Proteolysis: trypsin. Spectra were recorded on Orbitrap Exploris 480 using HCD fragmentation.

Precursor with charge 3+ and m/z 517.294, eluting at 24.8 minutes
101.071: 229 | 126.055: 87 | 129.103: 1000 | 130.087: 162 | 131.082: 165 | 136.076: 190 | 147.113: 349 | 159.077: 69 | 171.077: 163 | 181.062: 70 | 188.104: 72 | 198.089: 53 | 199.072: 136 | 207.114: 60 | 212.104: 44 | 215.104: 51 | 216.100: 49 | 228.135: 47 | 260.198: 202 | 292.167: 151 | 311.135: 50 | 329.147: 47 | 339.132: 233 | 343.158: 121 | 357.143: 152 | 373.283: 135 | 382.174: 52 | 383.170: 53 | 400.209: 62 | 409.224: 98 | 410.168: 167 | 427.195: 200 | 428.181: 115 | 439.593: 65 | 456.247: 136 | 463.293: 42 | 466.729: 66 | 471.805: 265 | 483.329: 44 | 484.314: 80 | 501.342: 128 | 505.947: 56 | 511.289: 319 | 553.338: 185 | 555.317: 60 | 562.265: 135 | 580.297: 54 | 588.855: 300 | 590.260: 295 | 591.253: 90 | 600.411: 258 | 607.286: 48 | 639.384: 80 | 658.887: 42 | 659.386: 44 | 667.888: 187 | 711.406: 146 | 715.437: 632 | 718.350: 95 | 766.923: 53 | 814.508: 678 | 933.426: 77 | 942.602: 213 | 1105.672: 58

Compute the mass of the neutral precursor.
From (m/z − 1.00728) × 3 we get 1548.860 Da.

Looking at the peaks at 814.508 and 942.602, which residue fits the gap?
For a gap of 128.094, the match is lysine (K), with residue mass 128.095.

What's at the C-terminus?
Lysine [K].

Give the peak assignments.
147.113 y1 +K
260.198 y2 +L
373.283 y3 +L
501.342 y4 +Q
600.411 y5 +V
715.437 y6 +D
814.508 y7 +V
942.602 y8 +K
471.805 y8^2
1105.672 y9 +Y
553.338 y9^2
588.855 y10^2 +A
639.384 y11^2 +T
667.888 y12^2 +G
711.406 y13^2 +S
216.100 b2 +QS
129.103 y1-H2O
130.087 y1-NH3
483.329 y4-H2O
484.314 y4-NH3
463.293 y8-NH3^2
658.887 y12-H2O^2
198.089 b2-H2O
199.072 b2-NH3
357.143 b4-NH3
427.195 b5-H2O
428.181 b5-NH3
590.260 b6-H2O
718.350 b7-H2O
466.729 b9-H2O^2
580.297 b11-H2O^2
101.071 a1
188.104 a2
511.289 precursor-H2O^3
131.082 internal GT-CO
159.077 internal GT
215.104 internal VD
228.135 internal VQ
292.167 internal YK
456.247 internal DVQL
136.076 Imm-Y
659.386 y12-H2O^2+i

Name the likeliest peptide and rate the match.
{"QSGTAYKVDVQLLK": "99%"}

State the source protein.
S-layer protein (slp, Q6M088, Methanococcus maripaludis), residues 303 to 316.

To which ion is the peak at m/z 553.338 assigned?
The peak at m/z 553.338 is the ion y9^2, which here means the last 9 residues (YKVDVQLLK), charge 2+.

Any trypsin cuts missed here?
1 (after K7).